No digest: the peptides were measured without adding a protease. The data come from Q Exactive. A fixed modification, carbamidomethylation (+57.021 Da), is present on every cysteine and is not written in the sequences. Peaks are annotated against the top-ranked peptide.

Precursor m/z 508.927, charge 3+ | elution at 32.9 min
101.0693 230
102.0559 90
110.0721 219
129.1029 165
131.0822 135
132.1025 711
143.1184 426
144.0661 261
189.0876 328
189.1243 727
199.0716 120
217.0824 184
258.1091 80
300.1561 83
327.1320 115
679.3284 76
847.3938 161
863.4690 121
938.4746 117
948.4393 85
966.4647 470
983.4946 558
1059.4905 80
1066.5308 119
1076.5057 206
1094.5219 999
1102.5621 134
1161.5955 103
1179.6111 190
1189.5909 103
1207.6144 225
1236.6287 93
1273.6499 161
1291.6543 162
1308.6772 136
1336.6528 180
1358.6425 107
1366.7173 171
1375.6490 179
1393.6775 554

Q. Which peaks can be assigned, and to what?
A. {"y1": 132.1025, "y2": 189.1243, "y11": 1308.6772, "b2": 217.0824, "b8": 966.4647, "b9": 1094.5219, "b10": 1207.6144, "b11": 1336.6528, "b12": 1393.6775, "y3-H2O": 300.1561, "y11-NH3": 1291.6543, "b2-H2O": 199.0716, "b3-H2O": 327.1320, "b9-H2O": 1076.5057, "b10-H2O": 1189.5909, "b12-H2O": 1375.6490, "a2": 189.0876, "a8": 938.4746, "a9": 1066.5308, "a10": 1179.6111, "internal QE": 258.1091, "E immonium": 102.0559, "H immonium": 110.0721}

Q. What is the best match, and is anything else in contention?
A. DTQEKLNHQLEGL 99%

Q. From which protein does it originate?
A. Apolipoprotein A-IV (APOA4, P06727), residues 229 to 241.

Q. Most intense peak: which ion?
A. m/z 1094.5219 represents b9, namely the first 9 residues (DTQEKLNHQ), charge 1+.

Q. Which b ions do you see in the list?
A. b2, b8, b9, b10, b11 and b12.